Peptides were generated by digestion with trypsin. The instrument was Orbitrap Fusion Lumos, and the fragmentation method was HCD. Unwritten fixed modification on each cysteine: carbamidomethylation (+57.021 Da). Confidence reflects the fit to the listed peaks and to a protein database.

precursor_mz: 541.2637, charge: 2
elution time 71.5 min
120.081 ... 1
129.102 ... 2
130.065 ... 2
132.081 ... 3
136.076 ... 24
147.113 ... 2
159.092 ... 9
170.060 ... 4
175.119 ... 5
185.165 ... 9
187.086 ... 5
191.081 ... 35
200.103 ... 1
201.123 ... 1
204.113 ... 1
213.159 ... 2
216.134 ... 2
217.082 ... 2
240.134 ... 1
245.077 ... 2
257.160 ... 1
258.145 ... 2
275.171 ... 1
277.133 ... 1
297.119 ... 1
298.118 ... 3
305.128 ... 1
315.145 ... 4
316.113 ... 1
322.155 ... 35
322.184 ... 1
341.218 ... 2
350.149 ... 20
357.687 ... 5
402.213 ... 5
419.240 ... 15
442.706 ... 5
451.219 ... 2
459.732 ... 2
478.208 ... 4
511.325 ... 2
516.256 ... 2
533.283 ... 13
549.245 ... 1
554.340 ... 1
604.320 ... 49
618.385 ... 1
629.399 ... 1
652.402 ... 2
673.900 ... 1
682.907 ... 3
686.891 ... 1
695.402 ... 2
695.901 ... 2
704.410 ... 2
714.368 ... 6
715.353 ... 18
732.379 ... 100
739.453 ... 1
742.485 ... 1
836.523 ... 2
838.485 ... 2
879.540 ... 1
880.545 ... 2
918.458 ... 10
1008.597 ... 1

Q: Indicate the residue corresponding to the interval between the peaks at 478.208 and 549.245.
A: Subtraction gives 71.037, which matches the residue mass of alanine (A) (71.037).

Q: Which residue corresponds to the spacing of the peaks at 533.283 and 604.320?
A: Taking the difference yields 71.037, in agreement with alanine (A), residue mass 71.037.

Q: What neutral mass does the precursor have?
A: 1080.513 Da, i.e. (m/z − 1.00728) × 2.

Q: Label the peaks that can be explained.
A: 175.119 [y1]; 322.184 [y2]; 419.240 [y3]; 533.283 [y4]; 604.320 [y5]; 732.379 [y6]; 918.458 [y7]; 459.732 [y7²⁺]; 350.149 [b2]; 478.208 [b3]; 549.245 [b4]; 402.213 [y3-NH3]; 516.256 [y4-NH3]; 715.353 [y6-NH3]; 451.219 [y7-NH3²⁺]; 322.155 [a2]; 200.103 [QA internal]; 315.145 [WQ internal]; 120.081 [imm F]; 136.076 [imm Y]; 159.092 [imm W]

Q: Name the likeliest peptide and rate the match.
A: YWQANPFR [99%]

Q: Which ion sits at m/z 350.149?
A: Peak at m/z 350.149, assigned b2: the first 2 residues (YW), charge 1+.

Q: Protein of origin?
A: Cartilage oligomeric matrix protein (COMP, P49747), residues 621 to 628.

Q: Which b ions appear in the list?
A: b2, b3 and b4.